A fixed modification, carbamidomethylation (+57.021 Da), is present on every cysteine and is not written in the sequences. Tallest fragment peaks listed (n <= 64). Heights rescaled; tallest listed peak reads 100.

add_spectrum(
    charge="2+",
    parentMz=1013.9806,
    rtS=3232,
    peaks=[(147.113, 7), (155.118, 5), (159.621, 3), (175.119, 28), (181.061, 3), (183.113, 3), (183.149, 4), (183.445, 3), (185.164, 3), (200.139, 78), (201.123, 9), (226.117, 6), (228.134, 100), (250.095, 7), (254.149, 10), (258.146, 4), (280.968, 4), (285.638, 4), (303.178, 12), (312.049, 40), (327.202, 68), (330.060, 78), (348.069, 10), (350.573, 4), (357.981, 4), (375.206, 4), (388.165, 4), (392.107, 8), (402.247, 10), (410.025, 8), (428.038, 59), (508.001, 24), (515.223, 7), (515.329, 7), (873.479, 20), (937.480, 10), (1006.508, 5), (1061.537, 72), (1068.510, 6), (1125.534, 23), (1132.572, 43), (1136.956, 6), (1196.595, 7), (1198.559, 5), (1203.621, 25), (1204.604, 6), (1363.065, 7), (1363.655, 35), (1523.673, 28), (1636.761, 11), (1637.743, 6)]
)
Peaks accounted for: 175.119 (y1) | 200.139 (a2) | 228.134 (b2) | 303.178 (y2) | 327.202 (b3) | 392.107 (int CCA) | 402.247 (y3) | 515.329 (y4) | 873.479 (y8-CH4SO) | 937.480 (y8) | 1061.537 (y10-CH4SO) | 1068.510 (y9) | 1125.534 (y10) | 1132.572 (y11-CH4SO) | 1196.595 (y11) | 1203.621 (y12-CH4SO) | 1523.673 (y14-CH4SO) | 1636.761 (y15-CH4SO)
Best match: NIVLCCAAGMSTSM[Oxidation]LVQR (prob. 90%); alternatively NIVLCCAAGM[Oxidation]STSMLVQR (prob. 5%)
PTMs: oxidation on M14
Formula: C81H143N25O27S4
Calculated monoisotopic mass: 2025.9468 Da
Cleavages seen: 10 of 17
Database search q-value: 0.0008

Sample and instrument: The digestion used trypsin.